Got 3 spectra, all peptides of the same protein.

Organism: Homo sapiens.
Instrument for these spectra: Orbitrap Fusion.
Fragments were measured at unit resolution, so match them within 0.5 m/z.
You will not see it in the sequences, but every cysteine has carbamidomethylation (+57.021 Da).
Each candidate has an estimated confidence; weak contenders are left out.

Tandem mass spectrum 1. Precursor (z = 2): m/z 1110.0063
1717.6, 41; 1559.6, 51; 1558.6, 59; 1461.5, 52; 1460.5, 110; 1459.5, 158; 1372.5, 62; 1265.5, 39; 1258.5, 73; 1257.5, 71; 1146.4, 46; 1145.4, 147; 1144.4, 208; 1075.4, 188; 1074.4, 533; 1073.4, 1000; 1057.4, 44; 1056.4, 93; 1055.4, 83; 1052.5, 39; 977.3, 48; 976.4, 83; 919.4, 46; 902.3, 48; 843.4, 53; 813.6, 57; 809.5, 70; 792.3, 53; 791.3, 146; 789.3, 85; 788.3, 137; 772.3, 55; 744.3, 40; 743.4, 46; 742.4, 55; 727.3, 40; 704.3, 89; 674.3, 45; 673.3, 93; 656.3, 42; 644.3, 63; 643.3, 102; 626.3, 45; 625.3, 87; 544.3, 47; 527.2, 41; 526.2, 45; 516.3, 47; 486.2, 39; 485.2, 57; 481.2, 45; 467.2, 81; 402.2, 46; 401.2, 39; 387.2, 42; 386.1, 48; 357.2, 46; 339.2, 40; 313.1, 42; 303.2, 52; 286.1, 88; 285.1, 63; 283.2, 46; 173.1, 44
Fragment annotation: y_10 at 1073.4; y_10 iso1 at 1074.4; y_11 at 1144.4; y_14 at 1459.5; y_11 iso1 at 1145.4; y_7 at 791.3; y_14 iso1 at 1460.5; b_8-H2O at 643.3; y_10-NH3 at 1056.4; y_6 at 704.3; y_2 at 286.1; y_10-H2O at 1055.4; y_9 at 976.4; y_12 at 1257.5; y_13 at 1372.5; y_15 at 1558.6; b_6-H2O at 485.2; b_9-H2O at 742.4; y_7 iso1 at 792.3; a_4 at 303.2; y_15 iso1 at 1559.6; y_8-NH3 at 902.3; y_9 iso1 at 977.3; y_4 at 516.3; y_8 at 919.4; b_5 at 402.2; b_4-H2O at 313.1; y_3 at 401.2
Possible sequences:
1. VSGSATGTVSDLAPGQSGMDDMK(+8.01) (very high, 99%)

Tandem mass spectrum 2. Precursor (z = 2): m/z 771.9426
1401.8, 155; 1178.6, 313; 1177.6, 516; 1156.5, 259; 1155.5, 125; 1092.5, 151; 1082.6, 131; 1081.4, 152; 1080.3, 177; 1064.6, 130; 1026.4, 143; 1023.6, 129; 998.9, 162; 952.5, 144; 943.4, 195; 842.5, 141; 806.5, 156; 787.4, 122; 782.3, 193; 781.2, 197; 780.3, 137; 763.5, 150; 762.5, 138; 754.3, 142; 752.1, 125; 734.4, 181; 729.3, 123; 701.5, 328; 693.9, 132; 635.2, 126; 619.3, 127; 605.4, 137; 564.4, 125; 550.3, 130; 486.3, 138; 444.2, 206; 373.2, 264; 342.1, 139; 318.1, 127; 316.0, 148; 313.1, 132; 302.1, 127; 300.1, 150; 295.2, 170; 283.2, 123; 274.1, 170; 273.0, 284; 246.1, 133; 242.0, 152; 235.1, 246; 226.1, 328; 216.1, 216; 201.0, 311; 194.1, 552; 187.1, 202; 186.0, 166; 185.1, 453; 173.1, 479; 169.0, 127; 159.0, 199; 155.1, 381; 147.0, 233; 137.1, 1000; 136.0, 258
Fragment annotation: y_1-H2O at 137.1; y_10 at 1177.6; b_2 at 173.1; y_1 at 155.1; y_2 at 226.1; b_7 at 701.5; y_10 iso1 at 1178.6; y_3 at 373.2; y_4 at 444.2; Imm-W at 159.0; y_8 at 943.4; y_9 at 1080.3; y_9 iso1 at 1081.4; y_7 at 842.5; y_6 at 729.3
Possible sequences:
1. ATGK(+8.01)PHTLWVAFAK(+8.01) (very high, 99%)

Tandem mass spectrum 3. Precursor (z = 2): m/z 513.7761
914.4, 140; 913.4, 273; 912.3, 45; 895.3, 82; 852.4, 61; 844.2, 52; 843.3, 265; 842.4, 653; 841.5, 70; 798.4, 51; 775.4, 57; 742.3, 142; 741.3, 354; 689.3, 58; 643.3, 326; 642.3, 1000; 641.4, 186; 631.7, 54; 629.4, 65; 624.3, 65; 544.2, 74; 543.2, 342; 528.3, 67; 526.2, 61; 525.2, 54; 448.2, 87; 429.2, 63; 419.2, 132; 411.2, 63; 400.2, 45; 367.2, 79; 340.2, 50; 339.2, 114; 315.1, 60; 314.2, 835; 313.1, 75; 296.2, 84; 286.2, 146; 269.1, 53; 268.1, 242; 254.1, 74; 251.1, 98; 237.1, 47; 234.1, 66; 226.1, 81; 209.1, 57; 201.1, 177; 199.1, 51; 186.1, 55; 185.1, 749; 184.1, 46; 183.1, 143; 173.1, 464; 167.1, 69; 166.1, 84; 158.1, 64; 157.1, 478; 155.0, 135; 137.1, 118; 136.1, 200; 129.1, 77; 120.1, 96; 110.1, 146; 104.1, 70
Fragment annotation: y_5 at 642.3; y_2 at 314.2; y_1 or b_2 at 185.1; y_7 at 842.4; a_2 at 157.1; y_6 at 741.3; y_4 at 543.2; y_5 iso1 at 643.3; y_8 at 913.4; y_7 iso1 at 843.3; b_3-H2O at 268.1; b_3 at 286.2; y_6 iso1 at 742.3; y_8 iso1 at 914.4; y_8-H2O 2+ at 448.2; y_2-H2O at 296.2; y_8-H2O at 895.3; b_4-H2O at 367.2; y_4 iso1 at 544.2; y_5-H2O at 624.3; y_3 at 429.2; y_3-H2O at 411.2; y_4-NH3 at 526.2; y_4-H2O at 525.2
Possible sequences:
1. LATVVNDER(+10.01) (very high, 99%)

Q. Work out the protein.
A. Pre-mRNA-splicing factor SYF1 (XAB2, Q9HCS7).

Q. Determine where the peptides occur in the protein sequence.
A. LATVVNDER (200-208), ATGKPHTLWVAFAK (390-403), VSGSATGTVSDLAPGQSGMDDMK (748-770).

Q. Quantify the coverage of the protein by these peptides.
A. 46 of the 855 residues, or 5%.